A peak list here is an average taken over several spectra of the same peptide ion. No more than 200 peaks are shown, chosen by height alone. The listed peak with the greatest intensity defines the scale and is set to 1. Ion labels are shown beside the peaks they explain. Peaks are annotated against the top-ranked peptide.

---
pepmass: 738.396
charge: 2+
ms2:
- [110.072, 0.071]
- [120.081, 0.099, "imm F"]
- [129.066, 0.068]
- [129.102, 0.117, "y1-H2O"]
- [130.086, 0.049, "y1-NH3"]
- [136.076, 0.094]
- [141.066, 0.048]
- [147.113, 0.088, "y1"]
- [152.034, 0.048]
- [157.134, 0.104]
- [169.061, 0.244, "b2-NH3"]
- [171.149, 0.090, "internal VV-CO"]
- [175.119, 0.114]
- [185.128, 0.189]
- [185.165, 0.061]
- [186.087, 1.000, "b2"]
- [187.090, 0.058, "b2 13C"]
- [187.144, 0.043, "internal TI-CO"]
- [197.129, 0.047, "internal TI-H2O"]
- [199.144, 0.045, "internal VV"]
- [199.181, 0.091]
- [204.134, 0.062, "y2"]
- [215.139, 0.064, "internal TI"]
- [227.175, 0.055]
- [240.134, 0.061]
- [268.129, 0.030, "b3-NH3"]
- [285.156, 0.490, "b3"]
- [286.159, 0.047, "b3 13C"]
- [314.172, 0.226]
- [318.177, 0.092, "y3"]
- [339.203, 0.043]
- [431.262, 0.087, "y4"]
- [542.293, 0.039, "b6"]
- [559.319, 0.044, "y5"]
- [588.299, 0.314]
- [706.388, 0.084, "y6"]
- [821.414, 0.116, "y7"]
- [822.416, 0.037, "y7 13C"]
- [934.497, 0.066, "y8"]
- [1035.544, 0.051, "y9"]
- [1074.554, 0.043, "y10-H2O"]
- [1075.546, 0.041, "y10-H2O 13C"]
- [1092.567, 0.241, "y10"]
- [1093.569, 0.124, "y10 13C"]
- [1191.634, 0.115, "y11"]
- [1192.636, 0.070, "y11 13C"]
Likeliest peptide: GQVVGTIDFQLNGK
Confidence in the match: almost certain, 99%
Modifications: none | Elemental formula: C65H106N18O21 | Theoretical neutral mass: 1474.7780 Da | Explained intensity: 71% | Species: Escherichia coli | Residues whose order the peaks leave open: G1-Q2

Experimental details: The sample was sourced from Escherichia coli. Precursors were fragmented using HCD.